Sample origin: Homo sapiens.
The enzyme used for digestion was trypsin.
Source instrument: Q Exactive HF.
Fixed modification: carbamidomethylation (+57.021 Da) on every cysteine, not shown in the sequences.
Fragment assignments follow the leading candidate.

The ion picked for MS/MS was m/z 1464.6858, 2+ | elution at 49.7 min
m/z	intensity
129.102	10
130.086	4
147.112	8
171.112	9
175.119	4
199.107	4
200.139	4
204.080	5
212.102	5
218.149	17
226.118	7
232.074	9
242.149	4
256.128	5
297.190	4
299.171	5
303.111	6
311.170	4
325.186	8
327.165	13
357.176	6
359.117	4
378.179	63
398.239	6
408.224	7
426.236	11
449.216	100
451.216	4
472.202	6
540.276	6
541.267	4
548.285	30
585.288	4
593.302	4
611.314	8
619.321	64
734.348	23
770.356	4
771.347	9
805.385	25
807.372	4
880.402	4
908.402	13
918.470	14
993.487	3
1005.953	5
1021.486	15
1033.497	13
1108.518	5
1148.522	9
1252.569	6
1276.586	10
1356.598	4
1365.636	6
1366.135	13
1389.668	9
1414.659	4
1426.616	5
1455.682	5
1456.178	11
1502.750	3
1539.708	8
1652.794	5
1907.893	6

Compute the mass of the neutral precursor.
2927.357 Da, calculated as (m/z − 1.00728) × 2.

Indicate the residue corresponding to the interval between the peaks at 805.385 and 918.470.
Observed 113.085, residue mass 113.084, matched to leucine or isoleucine (L/I).

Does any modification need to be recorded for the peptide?
Yes, this peptide carries deamidation on N19.

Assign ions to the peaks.
129.102 y1-H2O+
130.086 y1-NH3+
147.112 y1+
171.112 a2+
199.107 b2+
200.139 y2-H2O+
204.080 internal AC-CO
218.149 y2+
226.118 internal PGA
232.074 internal AC
242.149 internal LQ
256.128 b3+
299.171 a4+
303.111 internal ACA
325.186 internal PGAV
327.165 b4+
357.176 internal LQD
359.117 internal QDN[+0.9840]
378.179 y3+
398.239 a5+
408.224 b5-H2O+
426.236 b5+
449.216 y4+
472.202 internal LQDN[+0.9840]
540.276 b6+
548.285 y5+
593.302 b7-H2O+
611.314 b7+
619.321 y6+
734.348 y7+
770.356 b15++
771.347 b8+
805.385 y8+
880.402 a9+
908.402 b9+
918.470 y9+
993.487 a10+
1005.953 b19++
1021.486 b10+
1033.497 y10+
1108.518 b11+
1148.522 y11+
1276.586 y12+
1365.636 y26++
1366.135 y26++ 13C
1389.668 y13+
1426.616 b14+
1455.682 prec-H2O++
1456.178 prec-NH3++
1502.750 y14+
1539.708 b15+
1652.794 b16+
1907.893 y18+

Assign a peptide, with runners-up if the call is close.
TPGAVNACHLSCSALLQDN[+0.9840]IADAVACAK, probability 99%

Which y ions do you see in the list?
y1, y2, y3, y4, y5, y6, y7, y8, y9, y10, y11, y12, y13, y14, y18 and y26.

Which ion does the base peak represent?
The ion y4+ accounts for m/z 449.216: the last 4 residues (ACAK), charge 1+.

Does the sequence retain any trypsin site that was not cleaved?
No missed cleavages.

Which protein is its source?
Lysozyme C (LYZ, P61626), residues 88 to 115.